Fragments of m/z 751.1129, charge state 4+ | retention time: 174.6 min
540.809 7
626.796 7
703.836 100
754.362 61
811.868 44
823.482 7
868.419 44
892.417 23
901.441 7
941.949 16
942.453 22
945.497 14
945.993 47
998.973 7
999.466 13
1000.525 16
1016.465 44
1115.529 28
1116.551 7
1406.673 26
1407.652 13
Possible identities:
1. AQDGKTYQLNFIDTPGHVDFTYEVSR (90%)
Modifications: none | Mass error: -1.0 ppm | Bonds covered: 11 of 25 | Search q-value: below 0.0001 | Protein: Elongation factor 4 (lepA, Q88MY7) | Species: Pseudomonas putida | Observed mass: 3000.422 Da | Residues whose order the peaks leave open: A1-Q8, D13-T14, P15-G16, T21-R26
Annotated peaks:
626.796	y10(2+)
703.836	y12(2+)
754.362	y6
811.868	y14(2+)
868.419	y15(2+)
892.417	b8
901.441	y7
941.949	y16(2+)
942.453	y16(2+)+i
998.973	y17(2+)
1016.465	y8
1115.529	y9
1406.673	y12

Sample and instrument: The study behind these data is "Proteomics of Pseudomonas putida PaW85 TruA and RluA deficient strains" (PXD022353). Organism(s): Pseudomonas putida KT2440. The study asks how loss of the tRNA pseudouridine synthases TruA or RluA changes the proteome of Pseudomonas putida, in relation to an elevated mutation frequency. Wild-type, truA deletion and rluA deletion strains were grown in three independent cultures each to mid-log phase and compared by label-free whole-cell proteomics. Experimental condition: strain: PaW85 (KT2440 isogenic); material: whole cells; genotype: wild type; medium: M9 glucose + casamino acids; time: mid-log phase. Digest: trypsin. Note that the instrument was LTQ Orbitrap XL.